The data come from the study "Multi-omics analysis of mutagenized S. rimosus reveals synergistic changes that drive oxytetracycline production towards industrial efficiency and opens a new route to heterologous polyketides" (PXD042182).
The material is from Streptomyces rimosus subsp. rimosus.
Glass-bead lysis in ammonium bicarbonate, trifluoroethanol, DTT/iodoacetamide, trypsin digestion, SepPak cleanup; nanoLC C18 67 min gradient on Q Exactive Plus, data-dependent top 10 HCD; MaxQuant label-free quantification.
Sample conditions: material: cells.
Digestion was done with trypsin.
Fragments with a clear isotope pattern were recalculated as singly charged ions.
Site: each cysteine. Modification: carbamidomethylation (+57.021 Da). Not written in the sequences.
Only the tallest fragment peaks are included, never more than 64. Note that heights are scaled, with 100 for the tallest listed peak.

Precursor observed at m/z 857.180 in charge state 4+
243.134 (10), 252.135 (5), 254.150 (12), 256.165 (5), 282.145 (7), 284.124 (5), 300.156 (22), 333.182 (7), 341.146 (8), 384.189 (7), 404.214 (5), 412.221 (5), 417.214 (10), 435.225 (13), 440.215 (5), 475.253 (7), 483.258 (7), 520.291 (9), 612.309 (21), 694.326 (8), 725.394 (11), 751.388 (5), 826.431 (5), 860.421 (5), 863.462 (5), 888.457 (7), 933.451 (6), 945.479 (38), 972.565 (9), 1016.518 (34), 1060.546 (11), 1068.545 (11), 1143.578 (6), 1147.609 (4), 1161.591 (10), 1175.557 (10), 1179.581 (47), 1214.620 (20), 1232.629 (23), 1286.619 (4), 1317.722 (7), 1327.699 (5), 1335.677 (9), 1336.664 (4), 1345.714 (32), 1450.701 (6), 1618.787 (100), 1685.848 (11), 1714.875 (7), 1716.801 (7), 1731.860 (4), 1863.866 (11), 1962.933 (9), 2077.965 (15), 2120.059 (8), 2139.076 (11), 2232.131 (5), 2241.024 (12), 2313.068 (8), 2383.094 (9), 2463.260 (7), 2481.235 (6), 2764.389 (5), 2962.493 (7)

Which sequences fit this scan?
ELGYPTANVETLPHTAIPADGVYAGYLHAAGEK
Estimated confidence: near certain

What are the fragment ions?
  243.134 b(2)
  282.145 b(3)-H2O
  284.124 internal-PAD
  300.156 b(3)
  341.146 internal-PADG
  384.189 internal-PTAN
  404.214 y(4)
  440.215 internal-PADGV
  475.253 y(5)
  483.258 internal-PTANV
  520.291 internal-PHTAI
  612.309 y(6)
  725.394 y(7)
  888.457 y(8)
  945.479 b(9)
  1016.518 y(10)
  1175.557 b(11)
  1179.581 y(11)
  1335.677 y(13)
  1450.701 y(14)
  1618.787 y(16)
  1731.860 y(17)
  2120.059 y(21)-H2O
  2481.235 b(24)

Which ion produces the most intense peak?
The peak at m/z 1618.787 belongs to y(16), i.e. the last 16 residues (PADGVYAGYLHAAGEK), charge 1+.

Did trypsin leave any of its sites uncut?
No site was missed.

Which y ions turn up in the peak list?
y4, y5, y6, y7, y8, y10, y11, y13, y14, y16 and y17.

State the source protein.
Riboflavin biosynthesis protein (ribF, A0ABY3YY44), residues 207 to 239.